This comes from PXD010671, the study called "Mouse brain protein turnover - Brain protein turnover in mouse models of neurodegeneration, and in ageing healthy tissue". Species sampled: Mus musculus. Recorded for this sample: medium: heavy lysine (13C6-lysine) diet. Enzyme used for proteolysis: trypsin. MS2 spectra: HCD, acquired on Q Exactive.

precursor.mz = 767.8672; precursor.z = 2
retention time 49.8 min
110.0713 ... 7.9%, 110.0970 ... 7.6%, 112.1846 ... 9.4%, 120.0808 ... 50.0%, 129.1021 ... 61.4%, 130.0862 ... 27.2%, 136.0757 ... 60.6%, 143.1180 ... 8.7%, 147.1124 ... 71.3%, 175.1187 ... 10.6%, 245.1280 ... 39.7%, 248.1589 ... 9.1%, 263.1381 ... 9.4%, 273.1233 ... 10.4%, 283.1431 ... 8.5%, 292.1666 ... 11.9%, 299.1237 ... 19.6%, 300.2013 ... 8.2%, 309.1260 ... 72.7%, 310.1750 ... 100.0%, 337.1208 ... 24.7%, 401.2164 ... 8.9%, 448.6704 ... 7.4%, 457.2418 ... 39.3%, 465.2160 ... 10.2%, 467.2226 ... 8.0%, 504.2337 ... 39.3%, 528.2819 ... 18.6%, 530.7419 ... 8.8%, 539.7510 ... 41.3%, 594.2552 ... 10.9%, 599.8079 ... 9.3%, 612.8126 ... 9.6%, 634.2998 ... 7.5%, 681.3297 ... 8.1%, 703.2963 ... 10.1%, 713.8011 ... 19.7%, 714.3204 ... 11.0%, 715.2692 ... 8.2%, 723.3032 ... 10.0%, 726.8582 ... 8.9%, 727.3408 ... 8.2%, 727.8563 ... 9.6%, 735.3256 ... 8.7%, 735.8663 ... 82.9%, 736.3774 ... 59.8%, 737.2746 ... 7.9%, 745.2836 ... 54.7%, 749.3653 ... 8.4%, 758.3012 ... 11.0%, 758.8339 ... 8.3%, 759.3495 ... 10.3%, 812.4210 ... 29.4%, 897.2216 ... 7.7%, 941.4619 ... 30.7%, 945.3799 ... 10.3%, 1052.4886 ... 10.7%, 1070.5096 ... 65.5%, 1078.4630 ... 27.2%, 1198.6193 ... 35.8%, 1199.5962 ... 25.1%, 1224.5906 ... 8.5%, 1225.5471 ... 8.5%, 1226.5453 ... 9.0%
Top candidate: (ac)-MYKEEGLNAFYK [0.75]
Peaks accounted for: y1 (147.1124); y2 (310.1750); y3 (457.2418); y4 (528.2819); y7 (812.4210); y8 (941.4619); y9 (1070.5096); y10 (1198.6193); y10²⁺ (599.8079); y11²⁺ (681.3297); b2 (337.1208); b3 (465.2160); b4 (594.2552); b5 (723.3032); b8²⁺ (504.2337); b9²⁺ (539.7510); b10 (1225.5471); y1-H2O (129.1021); y1-NH3 (130.0862); y2-H2O (292.1666); y9-H2O (1052.4886); b9-H2O²⁺ (530.7419); a2 (309.1260); parent-NH3²⁺ (759.3495); Imm-F (120.0808); Imm-Y (136.0757); b10 isotope (1226.5453)